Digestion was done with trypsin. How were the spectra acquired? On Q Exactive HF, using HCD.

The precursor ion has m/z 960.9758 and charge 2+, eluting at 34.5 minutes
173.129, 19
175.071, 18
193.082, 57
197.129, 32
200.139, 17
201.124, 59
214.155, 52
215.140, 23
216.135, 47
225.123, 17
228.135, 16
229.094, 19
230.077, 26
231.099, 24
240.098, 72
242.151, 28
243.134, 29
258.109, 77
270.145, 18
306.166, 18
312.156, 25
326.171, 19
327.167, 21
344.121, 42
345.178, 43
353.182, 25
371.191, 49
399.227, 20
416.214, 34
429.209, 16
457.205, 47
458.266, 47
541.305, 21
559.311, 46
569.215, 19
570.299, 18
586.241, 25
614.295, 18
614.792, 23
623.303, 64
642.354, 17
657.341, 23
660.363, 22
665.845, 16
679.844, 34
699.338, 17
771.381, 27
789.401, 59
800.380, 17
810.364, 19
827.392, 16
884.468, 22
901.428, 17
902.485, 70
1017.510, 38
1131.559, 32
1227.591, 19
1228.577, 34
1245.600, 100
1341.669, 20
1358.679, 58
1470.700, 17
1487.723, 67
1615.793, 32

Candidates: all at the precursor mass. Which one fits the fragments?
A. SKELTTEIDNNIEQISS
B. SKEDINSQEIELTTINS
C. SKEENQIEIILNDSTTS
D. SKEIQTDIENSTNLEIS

Which one? A, SKELTTEIDNNIEQISS. A count of matched b and y ions gives 17 for A, 3 for B, 2 for C and 5 for D.

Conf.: 0.99
Assigned peaks:
mz,ion
193.08,y2 +SS
306.17,y3 +I
216.14,b2 +SK
345.18,b3 +E
458.27,b4 +L
559.31,b5 +T
660.36,b6 +T
789.40,b7 +E
902.49,b8 +I
1017.51,b9 +D
1131.56,b10 +N
1245.60,b11 +N
623.30,b11^2
1358.68,b12 +I
679.84,b12^2
1487.72,b13 +E
1615.79,b14 +Q
175.07,y2-H2O
416.21,y4-H2O
327.17,b3-H2O
541.31,b5-H2O
884.47,b8-H2O
1227.59,b11-H2O
1228.58,b11-NH3
614.30,b11-H2O^2
614.79,b11-NH3^2
1470.70,b13-NH3
173.13,internal-IS-CO
197.13,internal-LT-H2O
200.14,internal-NI-CO
201.12,internal-IS
214.16,internal-QI-CO
215.14,internal-LT
225.12,internal-EL-H2O
228.14,internal-NI
229.09,internal-NN
230.08,internal-DN
231.10,internal-TE
240.10,internal-EQ-H2O
242.15,internal-QI
243.13,internal-EL
258.11,internal-EQ
344.12,internal-DNN
353.18,internal-IEQ-H2O
371.19,internal-IEQ
457.21,internal-IDNN